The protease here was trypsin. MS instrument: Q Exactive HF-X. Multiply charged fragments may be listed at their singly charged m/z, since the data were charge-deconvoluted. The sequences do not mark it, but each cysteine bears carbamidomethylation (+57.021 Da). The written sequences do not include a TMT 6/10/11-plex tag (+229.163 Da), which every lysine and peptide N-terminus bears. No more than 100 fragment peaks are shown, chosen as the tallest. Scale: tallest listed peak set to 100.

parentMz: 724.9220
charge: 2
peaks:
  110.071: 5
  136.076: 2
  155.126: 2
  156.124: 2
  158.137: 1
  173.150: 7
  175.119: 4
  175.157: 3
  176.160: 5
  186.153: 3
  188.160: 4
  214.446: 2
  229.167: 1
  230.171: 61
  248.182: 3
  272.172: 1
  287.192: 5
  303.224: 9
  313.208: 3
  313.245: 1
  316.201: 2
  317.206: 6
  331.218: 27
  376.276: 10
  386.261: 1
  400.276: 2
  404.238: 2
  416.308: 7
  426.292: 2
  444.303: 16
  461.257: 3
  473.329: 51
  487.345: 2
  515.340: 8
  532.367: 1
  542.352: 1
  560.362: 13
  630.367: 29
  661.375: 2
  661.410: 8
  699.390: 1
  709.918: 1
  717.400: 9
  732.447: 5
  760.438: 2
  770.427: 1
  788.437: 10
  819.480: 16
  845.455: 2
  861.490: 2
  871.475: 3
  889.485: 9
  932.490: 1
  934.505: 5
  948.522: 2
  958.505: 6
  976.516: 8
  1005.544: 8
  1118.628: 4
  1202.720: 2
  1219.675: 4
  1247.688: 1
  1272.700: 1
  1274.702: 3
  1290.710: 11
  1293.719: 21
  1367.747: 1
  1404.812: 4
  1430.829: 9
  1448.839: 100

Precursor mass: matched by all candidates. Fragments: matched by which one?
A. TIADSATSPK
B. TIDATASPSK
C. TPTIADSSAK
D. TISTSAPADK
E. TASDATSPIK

A

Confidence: 0.99
Peak labels:
y1 376.276
y2 473.329
y3 560.362
y4 661.410
y5 732.447
y6 819.480
y7 934.505
y8 1005.544
y9 1118.628
b1 331.218
b2 444.303
b3 515.340
b4 630.367
b5 717.400
b6 788.437
b7 889.485
b8 976.516
y3-H2O 542.352
b2-H2O 426.292
b5-H2O 699.390
b6-H2O 770.427
b7-H2O 871.475
b8-H2O 958.505
a1 303.224
a2 416.308
a3 487.345
a6 760.438
a7 861.490
a8 948.522
p 1448.839
cleaved tag 230.171